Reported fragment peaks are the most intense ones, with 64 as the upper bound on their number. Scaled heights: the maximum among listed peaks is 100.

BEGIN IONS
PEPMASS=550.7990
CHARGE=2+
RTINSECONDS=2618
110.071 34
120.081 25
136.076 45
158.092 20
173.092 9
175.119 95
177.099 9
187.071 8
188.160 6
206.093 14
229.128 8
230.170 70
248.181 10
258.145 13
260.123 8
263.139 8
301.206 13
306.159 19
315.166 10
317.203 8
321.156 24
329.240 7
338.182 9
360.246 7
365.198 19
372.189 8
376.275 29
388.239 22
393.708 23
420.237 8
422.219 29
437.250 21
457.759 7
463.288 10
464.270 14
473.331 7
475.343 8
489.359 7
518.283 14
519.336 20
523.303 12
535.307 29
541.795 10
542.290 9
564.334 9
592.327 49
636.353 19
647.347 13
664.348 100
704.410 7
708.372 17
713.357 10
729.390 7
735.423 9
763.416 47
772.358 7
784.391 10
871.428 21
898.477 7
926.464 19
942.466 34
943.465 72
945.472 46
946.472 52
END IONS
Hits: {"(tmt)-SAFEVYR": "high"}
Modifications: a TMT 6/10/11-plex tag on the N-terminus
Mass error: -2.8 ppm
Share of listed intensity explained: 44%
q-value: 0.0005
From protein: Inhibitor of Bruton tyrosine kinase (Ibtk, Q6ZPR6)
Position in protein: 682-688
Taxon: Mus musculus
Order not fixed by the main ion series: none
Peak annotations: 664.348 [b4+], 175.119 [y1+], 230.170 [tag ion], 763.416 [b5+], 136.076 [immonium Y], 535.307 [b3+], 120.081 [immonium F], 321.156 [y2-NH3+], 388.239 [b2+], 437.250 [y3+], 158.092 [y1-NH3+], 636.353 [a4+], 541.795 [precursor-H2O++], 713.357 [y5+], 784.391 [y6+], 542.290 [precursor-NH3++], 735.423 [a5+], 338.182 [y2+], 317.203 [b1+], 360.246 [a2+]

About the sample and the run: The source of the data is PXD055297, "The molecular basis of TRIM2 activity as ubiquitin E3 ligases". Species in the dataset: Homo sapiens and Mus musculus. Conditions of this sample: method: TMT isobaric labelling, high pH reversed-phase fractionation, nanoLC-MS/MS DDA; fraction: fraction 10. Digestion was done with trypsin. Fragmentation by HCD.